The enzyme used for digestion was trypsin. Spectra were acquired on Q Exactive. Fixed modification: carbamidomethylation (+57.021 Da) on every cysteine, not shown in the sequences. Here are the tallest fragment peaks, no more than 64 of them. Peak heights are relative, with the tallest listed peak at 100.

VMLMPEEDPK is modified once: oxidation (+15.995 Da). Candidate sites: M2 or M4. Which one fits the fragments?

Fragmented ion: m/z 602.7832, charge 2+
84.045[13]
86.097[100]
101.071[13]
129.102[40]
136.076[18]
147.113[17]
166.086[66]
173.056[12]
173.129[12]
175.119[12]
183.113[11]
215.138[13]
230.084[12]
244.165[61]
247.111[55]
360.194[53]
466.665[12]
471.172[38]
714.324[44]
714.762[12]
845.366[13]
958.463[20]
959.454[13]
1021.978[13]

Evidence: b(2)+ at 247.111, b(3)+ at 360.194 and y(8)+ at 958.463. Fits M2. Does not fit M4. The modification is on M2: VM(+15.99)LMPEEDPK.

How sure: almost certain
Peaks accounted for: 84.045 -> imm(E-H2O); 86.097 -> imm(L/I); 129.102 -> y(1)-H2O+; 147.113 -> y(1)+; 183.113 -> b(2)-CH4SO+; 244.165 -> y(2)+; 247.111 -> b(2)+; 360.194 -> b(3)+; 471.172 -> internal-PEED; 714.324 -> y(6)+; 845.366 -> y(7)+; 958.463 -> y(8)+